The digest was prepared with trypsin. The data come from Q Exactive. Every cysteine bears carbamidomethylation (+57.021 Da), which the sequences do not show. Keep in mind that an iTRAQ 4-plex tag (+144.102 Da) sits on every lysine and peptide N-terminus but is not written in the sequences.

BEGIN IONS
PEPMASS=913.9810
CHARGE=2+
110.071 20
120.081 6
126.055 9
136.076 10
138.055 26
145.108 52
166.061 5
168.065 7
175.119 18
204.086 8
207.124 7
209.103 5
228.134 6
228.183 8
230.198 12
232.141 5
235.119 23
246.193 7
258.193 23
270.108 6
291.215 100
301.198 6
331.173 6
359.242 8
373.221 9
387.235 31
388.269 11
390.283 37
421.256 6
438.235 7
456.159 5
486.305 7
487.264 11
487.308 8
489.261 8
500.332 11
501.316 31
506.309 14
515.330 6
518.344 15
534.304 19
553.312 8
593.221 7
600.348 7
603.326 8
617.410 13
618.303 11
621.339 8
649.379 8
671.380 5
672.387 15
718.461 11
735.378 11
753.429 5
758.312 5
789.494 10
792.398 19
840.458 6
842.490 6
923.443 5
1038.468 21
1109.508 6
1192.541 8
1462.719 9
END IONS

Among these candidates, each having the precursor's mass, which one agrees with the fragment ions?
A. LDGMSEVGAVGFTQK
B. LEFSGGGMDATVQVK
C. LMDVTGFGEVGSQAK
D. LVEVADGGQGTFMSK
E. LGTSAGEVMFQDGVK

Best fit: B

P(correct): 0.99
Assigned peaks: 120.081 (Imm-F), 145.108 (intact tag), 228.134 (int. VQ), 230.198 (a1), 258.193 (b1), 291.215 (y1), 359.242 (a2), 387.235 (b2), 390.283 (y2), 500.332 (y3-18), 501.316 (y3-17), 506.309 (a3), 518.344 (y3), 534.304 (b3), 603.326 (b4-18), 617.410 (y4), 621.339 (b4), 718.461 (y5), 735.378 (b6), 789.494 (y6), 792.398 (b7), 923.443 (b8), 1038.468 (b9), 1109.508 (b10), 1192.541 (b11-18)